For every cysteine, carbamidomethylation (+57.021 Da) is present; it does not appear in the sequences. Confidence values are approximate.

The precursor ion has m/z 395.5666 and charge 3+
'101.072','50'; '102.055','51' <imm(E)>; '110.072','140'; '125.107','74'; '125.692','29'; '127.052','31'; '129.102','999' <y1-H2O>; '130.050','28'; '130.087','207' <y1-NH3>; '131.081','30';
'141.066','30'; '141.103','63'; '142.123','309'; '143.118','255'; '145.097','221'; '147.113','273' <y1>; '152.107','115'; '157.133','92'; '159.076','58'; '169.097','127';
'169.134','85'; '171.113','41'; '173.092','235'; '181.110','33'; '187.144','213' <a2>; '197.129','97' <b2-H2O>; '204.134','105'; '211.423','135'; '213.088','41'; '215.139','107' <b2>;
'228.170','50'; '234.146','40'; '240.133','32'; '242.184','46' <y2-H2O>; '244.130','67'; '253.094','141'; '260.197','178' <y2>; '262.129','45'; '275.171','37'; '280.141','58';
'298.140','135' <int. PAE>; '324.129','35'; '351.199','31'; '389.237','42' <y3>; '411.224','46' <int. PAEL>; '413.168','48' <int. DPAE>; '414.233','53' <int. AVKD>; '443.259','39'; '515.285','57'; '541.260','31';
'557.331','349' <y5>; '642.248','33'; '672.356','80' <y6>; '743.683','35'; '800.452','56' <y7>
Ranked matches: {"LTAVKDPAELK": "99%"}
Modified residues: none
Elemental formula: C53H93N13O17
Monoisotopic mass: 1183.6812 Da
Cleavages seen: 7 of 10
Species: Cupriavidus necator
Measured neutral mass: 1183.678 Da
Order not shown by the fragments: L1-T2, A3-V4, P7-A8

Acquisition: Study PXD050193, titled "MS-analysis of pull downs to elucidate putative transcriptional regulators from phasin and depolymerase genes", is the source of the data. Taxonomy: Cupriavidus necator H16. Proteolytic enzyme: trypsin. Acquisition was done on Q Exactive HF. Fragment m/z values are singly charged equivalents where a charge could be assigned, and as recorded otherwise.